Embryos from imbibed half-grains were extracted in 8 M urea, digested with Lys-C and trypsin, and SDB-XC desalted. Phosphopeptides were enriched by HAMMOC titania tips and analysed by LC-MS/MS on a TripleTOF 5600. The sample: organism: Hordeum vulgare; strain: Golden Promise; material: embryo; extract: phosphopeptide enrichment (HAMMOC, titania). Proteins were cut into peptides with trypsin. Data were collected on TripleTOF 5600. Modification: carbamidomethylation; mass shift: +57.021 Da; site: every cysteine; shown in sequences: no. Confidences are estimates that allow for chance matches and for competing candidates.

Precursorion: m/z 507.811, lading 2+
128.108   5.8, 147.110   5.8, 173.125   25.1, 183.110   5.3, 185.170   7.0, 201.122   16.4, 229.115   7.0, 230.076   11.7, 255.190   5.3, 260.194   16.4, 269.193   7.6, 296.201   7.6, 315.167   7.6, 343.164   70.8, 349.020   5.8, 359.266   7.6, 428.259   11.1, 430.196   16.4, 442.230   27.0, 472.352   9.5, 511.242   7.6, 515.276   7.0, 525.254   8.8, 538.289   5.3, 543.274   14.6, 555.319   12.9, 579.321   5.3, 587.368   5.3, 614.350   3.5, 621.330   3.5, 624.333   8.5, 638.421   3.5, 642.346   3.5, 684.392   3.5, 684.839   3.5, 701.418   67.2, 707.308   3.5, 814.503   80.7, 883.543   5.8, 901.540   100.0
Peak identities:
147.110  y1+
260.194  y2+
359.266  y3+
472.352  y4+
587.368  y5+
701.418  y6+
814.503  y7+
901.540  y8+
201.122  b2+
543.274  b5+
684.392  y6-NH3+
183.110  b2-H2O+
296.201  b3-H2O+
515.276  a5+
230.076  internal-ND
315.167  internal-SIN
442.230  internal-NDLV
Top hit: ISINDLVIK (prob. 0.99)
Mods: none
Chemical formula: C46H83N11O14
Cleavages seen: 8 of 8
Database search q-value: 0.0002
Order not fixed by the main ion series: none